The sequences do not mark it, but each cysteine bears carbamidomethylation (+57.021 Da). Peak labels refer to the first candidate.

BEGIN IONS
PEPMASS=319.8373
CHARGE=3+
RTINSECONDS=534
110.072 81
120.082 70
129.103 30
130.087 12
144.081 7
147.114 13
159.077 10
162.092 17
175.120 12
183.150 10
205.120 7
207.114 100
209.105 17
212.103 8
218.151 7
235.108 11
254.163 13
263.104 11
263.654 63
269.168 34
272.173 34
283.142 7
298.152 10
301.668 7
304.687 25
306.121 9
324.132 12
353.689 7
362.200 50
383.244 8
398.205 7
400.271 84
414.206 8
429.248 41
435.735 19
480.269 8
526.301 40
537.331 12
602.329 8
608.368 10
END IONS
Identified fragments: 110.07 [imm(H)], 120.08 [imm(F)], 129.10 [y_1-H2O], 130.09 [y_1-NH3], 147.11 [y_1], 207.11 [a_2], 209.11 [int. AH], 235.11 [b_2], 254.16 [int. PR], 263.10 [int. FD], 269.17 [y_4++], 304.69 [y_5++], 324.13 [int. DAH], 353.69 [y_6-NH3++], 362.20 [y_6++], 383.24 [y_3-NH3], 400.27 [y_3], 435.74 [y_7++], 537.33 [y_4], 608.37 [y_5]
Putative peptide: SFDAHPRK
Conf.: high
Formula: C42H64N14O12; Matched intensity: 66%; Bond coverage: 6 of 7; From protein: C-Jun-amino-terminal kinase-interacting protein 4 (SPAG9, O60271); Protein positions: 1081-1088; Taxon: Homo sapiens

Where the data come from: Taxonomy: Homo sapiens. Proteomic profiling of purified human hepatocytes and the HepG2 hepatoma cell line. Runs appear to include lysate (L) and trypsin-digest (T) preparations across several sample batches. The digesting enzyme was trypsin. Note that fragmentation was by HCD.